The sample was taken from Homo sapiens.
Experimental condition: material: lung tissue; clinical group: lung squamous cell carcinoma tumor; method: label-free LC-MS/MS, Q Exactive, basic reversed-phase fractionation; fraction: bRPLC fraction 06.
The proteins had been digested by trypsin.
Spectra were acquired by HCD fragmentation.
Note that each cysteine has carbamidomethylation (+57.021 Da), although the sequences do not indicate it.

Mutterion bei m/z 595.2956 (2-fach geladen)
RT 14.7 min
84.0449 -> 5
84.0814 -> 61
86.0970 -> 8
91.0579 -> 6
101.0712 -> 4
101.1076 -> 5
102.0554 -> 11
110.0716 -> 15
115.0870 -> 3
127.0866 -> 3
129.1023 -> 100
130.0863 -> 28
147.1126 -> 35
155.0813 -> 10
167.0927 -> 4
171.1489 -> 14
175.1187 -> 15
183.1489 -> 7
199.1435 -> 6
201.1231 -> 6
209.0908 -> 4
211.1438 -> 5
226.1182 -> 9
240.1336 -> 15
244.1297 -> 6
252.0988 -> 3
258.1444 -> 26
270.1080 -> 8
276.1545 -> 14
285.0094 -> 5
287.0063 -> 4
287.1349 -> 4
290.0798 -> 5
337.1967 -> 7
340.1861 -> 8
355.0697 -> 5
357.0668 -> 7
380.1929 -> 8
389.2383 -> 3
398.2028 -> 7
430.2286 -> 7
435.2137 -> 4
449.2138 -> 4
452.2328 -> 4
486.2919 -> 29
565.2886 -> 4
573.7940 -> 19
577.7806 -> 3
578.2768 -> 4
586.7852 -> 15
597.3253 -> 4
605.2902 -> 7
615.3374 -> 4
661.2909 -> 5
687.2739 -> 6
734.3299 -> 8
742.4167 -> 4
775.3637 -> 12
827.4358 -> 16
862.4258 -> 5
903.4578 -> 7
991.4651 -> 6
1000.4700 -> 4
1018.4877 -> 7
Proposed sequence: [Carbamyl]-KDKCEPLEK
Probability: 99%
Next best: none in contention
Mods: carbamylation on the N-terminus | Chemical formula: C49H84N14O18S | Calculated monoisotopic mass: 1188.5809 Da | Error: -3.5 ppm | Matched intensity: 61% | Measured neutral mass: 1188.577 Da | Residues whose order the peaks leave open: none
Fragment assignments:
  84.0449 imm E-18
  84.0814 imm K-17
  86.0970 imm L/I
  101.1076 imm K
  102.0554 imm E
  129.1023 y1-18
  130.0863 y1-17
  147.1126 y1
  258.1444 y2-18
  270.1080 b2-17
  276.1545 y2
  287.1349 b2
  340.1861 internal EPL
  389.2383 y3
  398.2028 b3-17
  449.2138 b7-17(2+)
  452.2328 y7(2+)
  486.2919 y4
  586.7852 p-17(2+)
  597.3253 y5-18
  615.3374 y5
  687.2739 b5-17
  775.3637 y6
  903.4578 y7
  1000.4700 y8-18
  1018.4877 y8